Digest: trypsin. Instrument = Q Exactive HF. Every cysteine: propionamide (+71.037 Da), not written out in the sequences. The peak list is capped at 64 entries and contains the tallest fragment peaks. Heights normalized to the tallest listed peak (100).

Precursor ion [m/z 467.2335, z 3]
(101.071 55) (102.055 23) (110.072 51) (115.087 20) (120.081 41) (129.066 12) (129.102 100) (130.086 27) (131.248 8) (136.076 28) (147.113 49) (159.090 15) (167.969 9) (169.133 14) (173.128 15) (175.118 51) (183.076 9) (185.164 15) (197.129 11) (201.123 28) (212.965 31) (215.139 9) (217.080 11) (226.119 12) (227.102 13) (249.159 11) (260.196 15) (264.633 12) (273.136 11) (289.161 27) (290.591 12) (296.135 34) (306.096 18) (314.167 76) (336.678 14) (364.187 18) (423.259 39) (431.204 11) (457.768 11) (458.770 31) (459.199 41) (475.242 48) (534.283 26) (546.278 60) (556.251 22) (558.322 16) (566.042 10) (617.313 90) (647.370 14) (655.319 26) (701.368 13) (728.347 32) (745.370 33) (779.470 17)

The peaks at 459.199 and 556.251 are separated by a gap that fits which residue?
Gap: 97.052 | Match: proline (P) | Residue mass: 97.053

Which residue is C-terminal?
Arginine, written R.

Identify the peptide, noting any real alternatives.
TGHYPVQAAWNR
Probability: 99%

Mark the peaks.
175.118 is y1+ | 289.161 is y2+ | 475.242 is y3+ | 546.278 is y4+ | 617.313 is y5+ | 745.370 is y6+ | 296.135 is b3+ | 459.199 is b4+ | 556.251 is b5+ | 655.319 is b6+ | 728.347 is y6-NH3+ | 431.204 is a4+ | 101.071 is imm Q | 110.072 is imm H | 136.076 is imm Y | 159.090 is imm W

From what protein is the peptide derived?
Intercellular adhesion molecule N-terminal domain-containing protein (LOC132342121, A0A3Q1LWY8), residues 330 to 341.

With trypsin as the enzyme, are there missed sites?
Zero missed sites.

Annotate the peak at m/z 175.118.
The ion observed at m/z 175.118 is y1+. It represents the last residue (R), charge 1+.